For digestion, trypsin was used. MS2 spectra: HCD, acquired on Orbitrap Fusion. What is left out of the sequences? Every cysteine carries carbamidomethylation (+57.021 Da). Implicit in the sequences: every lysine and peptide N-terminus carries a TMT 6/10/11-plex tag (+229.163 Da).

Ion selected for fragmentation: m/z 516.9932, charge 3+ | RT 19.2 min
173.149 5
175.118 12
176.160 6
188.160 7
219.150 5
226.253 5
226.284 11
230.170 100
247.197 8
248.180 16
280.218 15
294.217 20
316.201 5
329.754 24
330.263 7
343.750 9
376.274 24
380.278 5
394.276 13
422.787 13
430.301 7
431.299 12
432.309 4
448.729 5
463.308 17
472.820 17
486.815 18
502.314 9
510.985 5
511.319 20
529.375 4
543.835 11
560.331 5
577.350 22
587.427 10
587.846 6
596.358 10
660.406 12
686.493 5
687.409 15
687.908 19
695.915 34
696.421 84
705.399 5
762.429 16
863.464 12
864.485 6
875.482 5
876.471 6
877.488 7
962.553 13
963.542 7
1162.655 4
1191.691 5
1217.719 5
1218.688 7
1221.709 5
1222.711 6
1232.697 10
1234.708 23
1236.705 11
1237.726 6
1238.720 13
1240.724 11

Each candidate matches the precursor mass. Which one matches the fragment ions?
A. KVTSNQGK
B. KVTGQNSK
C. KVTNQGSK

B: KVTGQNSK.

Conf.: 0.99
Assigned peaks: 230.17 = tag ion, 376.27 = y1, 577.35 = y3, 511.32 = precursor-NH3(3+), 294.22 = b1(2+), 486.82 = b5(2+), 463.31 = y2, 762.43 = y5, 422.79 = b4(2+), 394.28 = b3(2+), 962.55 = y7, 543.84 = b6(2+), 587.43 = b1, 343.75 = b2(2+), 686.49 = b2, 510.99 = precursor-H2O(3+), 705.40 = y4